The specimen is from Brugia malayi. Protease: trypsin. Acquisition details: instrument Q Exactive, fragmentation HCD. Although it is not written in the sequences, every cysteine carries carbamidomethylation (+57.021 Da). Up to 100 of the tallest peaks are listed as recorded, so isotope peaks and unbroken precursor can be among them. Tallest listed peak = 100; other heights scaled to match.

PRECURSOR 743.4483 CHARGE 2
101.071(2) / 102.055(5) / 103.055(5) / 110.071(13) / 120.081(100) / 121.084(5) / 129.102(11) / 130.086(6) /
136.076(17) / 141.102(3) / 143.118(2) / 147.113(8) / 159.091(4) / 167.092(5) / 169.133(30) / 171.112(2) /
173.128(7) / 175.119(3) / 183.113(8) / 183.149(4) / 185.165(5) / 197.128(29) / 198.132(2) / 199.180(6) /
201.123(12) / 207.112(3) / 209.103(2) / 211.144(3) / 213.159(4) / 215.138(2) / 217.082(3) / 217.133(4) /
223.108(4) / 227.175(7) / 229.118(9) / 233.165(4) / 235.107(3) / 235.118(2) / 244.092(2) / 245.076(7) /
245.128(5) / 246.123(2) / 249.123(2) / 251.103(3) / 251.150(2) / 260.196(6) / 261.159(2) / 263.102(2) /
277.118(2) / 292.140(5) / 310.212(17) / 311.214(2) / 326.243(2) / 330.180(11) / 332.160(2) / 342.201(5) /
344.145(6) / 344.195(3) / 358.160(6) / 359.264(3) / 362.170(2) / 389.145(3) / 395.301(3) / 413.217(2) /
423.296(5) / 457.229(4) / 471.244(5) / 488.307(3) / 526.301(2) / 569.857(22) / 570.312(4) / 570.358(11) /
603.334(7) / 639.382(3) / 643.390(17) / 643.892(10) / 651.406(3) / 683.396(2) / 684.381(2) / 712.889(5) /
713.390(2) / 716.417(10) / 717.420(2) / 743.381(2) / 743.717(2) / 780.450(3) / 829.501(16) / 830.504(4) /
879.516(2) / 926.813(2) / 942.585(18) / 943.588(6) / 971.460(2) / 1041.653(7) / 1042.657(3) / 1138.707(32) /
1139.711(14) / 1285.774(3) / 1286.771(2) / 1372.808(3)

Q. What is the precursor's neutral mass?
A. (m/z − 1.00728) × 2 = 1484.882 Da.

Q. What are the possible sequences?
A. ISFPVILLDEVLK [high, 99%]

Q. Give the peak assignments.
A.
  147.11 y1
  260.20 y2
  359.26 y3
  488.31 y4
  603.33 y5
  716.42 y6
  829.50 y7
  942.59 y8
  1041.65 y9
  1138.71 y10
  569.86 y10^2
  1285.77 y11
  643.39 y11^2
  1372.81 y12
  201.12 b2
  129.10 y1-H2O
  130.09 y1-NH3
  183.11 b2-H2O
  330.18 b3-H2O
  526.30 b5-H2O
  639.38 b6-H2O
  173.13 a2
  169.13 int PV-CO
  185.17 int VI-CO
  197.13 int PV
  199.18 int IL-CO
  207.11 int SF-CO
  213.16 int VI
  217.08 int DE-CO
  217.13 int FP-CO
  227.18 int IL
  229.12 int LD
  235.11 int SF
  245.08 int DE
  245.13 int FP
  310.21 int PVI
  326.24 int VIL
  332.16 int SFP
  342.20 int LLD
  344.15 int DEV
  344.20 int FPV
  358.16 int LDE
  423.30 int PVIL
  457.23 int LDEV
  471.24 int LLDE
  651.41 int PVILLD
  102.06 Imm-E
  120.08 Imm-F
  121.08 Imm-F M+1
  198.13 int PV M+1
  311.21 int PVI M+1
  570.36 y10^2 M+1
  643.89 y11^2 M+1
  717.42 y6 M+1
  830.50 y7 M+1
  943.59 y8 M+1
  1042.66 y9 M+1
  1139.71 y10 M+1
  1286.77 y11 M+1

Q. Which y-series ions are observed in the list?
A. y1, y2, y3, y4, y5, y6, y7, y8, y9, y10, y11 and y12.

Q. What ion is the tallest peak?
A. Identity of m/z 120.081: Imm-F - the immonium ion of phenylalanine.